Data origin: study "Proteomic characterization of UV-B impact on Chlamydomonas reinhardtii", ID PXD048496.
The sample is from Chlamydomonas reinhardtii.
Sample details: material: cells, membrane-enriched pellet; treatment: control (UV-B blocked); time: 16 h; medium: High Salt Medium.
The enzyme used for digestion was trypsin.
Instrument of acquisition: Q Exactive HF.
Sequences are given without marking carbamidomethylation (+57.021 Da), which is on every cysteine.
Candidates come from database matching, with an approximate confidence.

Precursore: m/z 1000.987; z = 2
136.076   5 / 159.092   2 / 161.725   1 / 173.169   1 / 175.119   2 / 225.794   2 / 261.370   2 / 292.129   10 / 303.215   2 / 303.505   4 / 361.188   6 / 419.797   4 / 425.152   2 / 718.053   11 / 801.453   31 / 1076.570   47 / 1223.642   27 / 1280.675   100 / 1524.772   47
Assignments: y1 +R (175.119); y2 +K (303.215); y6 (801.453); y8 +FQ (1076.570); y9 +F (1223.642); y10 +G (1280.675); b2 +YQ (292.129); imm(Y) (136.076); imm(W) (159.092)
Possible peptides:
1. YQWDQGFFQQEIQKR	high
Mods: none; Monoisotopic mass: 1999.9541 Da; Explained intensity: 74%; Bonds covered: 7 of 14; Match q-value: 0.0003